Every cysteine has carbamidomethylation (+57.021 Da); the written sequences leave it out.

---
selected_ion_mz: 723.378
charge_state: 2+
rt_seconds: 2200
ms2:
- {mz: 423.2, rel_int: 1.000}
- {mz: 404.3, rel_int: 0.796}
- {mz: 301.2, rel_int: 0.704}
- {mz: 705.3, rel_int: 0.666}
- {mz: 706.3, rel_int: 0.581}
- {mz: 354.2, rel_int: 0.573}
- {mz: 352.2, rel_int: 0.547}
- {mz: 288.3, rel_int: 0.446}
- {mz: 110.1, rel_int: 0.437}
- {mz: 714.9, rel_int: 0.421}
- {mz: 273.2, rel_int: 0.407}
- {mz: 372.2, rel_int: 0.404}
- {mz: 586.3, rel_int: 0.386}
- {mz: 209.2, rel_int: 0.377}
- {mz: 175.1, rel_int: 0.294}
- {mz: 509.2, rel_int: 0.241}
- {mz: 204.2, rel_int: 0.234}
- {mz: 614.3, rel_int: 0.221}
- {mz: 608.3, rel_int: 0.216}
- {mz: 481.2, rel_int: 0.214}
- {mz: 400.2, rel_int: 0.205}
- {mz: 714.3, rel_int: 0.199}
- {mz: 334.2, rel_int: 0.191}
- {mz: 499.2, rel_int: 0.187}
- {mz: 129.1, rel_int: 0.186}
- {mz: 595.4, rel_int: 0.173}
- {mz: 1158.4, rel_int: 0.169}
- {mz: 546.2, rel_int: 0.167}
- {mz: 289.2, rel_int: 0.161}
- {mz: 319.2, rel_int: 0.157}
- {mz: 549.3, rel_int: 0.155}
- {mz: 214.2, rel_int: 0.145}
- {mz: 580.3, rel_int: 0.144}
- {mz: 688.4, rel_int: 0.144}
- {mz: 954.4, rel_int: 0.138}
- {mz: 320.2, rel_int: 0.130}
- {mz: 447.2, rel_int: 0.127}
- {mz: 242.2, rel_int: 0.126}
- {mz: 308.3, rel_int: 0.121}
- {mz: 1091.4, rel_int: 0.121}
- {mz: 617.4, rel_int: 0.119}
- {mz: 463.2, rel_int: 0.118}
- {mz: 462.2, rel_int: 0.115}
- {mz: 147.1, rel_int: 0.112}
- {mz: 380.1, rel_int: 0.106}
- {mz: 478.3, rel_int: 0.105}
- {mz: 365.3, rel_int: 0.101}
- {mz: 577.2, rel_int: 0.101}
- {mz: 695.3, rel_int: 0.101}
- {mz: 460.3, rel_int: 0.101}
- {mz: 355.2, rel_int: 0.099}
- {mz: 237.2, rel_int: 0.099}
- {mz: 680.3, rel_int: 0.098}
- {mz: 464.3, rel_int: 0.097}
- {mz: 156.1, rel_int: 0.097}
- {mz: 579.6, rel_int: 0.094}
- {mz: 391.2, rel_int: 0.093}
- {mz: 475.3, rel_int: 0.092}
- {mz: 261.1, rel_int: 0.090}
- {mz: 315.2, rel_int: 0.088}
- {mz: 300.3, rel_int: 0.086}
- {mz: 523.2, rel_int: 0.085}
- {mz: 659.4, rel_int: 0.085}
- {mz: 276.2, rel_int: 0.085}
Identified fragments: imm H (110.1), y(1)-H2O (129.1), y(1) (147.1), y(2) (204.2), a(2) (214.2), b(2) (242.2), y(3) (319.2), b(4)-NH3 (475.3), b(5)-NH3 or y(10)(2+) (546.2), y(6) (617.4), y(12)(2+) (659.4), parent-H2O(2+) (714.3), y(9) (954.4), y(10) (1091.4)
Best candidate: QLIHAEHGQIDGK
Match confidence: firm
Molecular formula: C62H100N20O20
Monoisotopic mass: 1444.7423 Da
Explained intensity: 16%
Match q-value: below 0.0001

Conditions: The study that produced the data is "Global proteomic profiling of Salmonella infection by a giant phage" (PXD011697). This one is from Salmonella phage SPN3US. Sample conditions: material: cells; medium: M9CA medium with glucose. Proteolysis was carried out with trypsin. Instrument: Orbitrap Fusion Lumos. The fragment scans are low resolution (about ±0.5 m/z).